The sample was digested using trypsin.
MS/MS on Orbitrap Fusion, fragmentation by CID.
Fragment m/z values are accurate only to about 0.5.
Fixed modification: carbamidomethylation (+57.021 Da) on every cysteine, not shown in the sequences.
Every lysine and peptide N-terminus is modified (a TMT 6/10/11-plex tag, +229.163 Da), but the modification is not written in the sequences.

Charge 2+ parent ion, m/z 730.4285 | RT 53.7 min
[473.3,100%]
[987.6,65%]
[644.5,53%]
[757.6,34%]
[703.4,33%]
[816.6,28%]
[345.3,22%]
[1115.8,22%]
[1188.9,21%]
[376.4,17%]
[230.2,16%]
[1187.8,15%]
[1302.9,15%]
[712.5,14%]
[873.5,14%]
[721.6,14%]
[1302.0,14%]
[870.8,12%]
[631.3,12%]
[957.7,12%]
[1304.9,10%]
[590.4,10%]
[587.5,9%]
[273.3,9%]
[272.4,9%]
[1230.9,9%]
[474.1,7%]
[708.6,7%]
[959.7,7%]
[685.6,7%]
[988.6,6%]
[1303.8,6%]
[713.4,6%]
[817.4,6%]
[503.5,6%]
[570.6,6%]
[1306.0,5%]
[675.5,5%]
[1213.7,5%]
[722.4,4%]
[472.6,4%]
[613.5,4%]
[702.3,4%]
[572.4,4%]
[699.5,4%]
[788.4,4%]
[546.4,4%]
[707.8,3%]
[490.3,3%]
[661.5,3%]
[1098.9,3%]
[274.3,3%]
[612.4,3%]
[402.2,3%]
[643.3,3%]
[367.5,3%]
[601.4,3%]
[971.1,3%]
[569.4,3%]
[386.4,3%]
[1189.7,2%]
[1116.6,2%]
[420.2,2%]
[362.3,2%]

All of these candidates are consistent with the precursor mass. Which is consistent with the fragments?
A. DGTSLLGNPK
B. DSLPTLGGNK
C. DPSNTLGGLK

A

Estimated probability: 99%
Fragment annotation: 345.3 -> b1 | 376.4 -> y1 | 402.2 -> b2 | 473.3 -> y2 | 503.5 -> b3 | 569.4 -> y3-H2O | 572.4 -> b4-H2O | 587.5 -> y3 | 590.4 -> b4 | 644.5 -> y4 | 675.5 -> a5 | 685.6 -> b5-H2O | 703.4 -> b5 | 721.6 -> p-H2O 2+ | 757.6 -> y5 | 816.6 -> b6 | 817.4 -> b6 isotope | 870.8 -> y6 | 873.5 -> b7 | 957.7 -> y7 | 959.7 -> a8 | 987.6 -> b8 | 988.6 -> b8 isotope | 1115.8 -> y9 | 1116.6 -> y9 isotope